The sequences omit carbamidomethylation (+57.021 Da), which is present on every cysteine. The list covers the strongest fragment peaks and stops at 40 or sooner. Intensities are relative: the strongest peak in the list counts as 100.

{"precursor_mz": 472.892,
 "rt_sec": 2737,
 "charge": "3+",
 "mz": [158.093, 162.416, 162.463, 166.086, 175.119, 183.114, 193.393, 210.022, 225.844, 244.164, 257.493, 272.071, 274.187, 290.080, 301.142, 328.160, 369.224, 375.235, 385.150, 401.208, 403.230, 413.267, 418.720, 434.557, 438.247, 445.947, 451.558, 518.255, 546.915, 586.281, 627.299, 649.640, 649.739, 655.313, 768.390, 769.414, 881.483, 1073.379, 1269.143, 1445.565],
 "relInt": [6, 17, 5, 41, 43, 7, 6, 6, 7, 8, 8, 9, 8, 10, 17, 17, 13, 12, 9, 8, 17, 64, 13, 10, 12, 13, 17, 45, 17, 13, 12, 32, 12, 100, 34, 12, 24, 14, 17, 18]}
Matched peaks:
175.12: y(1)+ +R
403.23: y(3)+ +ID
518.26: y(4)+ +D
655.31: y(5)+ +H
328.16: y(5)++
768.39: y(6)+ +I
881.48: y(7)+ +I
158.09: y(1)-NH3+
451.56: p-CH4SO+++
Rank 1: IM[Oxidation]DCIIHDIDR
Chance of being right: 99%
Competing matches: n/a
Molecular formula: C58H97N17O20S2
Cleavages seen: 6 of 10
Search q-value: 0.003
Measured neutral mass: 1415.654 Da

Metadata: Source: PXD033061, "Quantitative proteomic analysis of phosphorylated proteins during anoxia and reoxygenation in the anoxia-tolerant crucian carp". Organism: Carassius carassius. Experimental condition: material: brain; extract: phosphopeptides (TiO2 enrichment). Enzyme used for proteolysis: trypsin. Spectra from Q Exactive.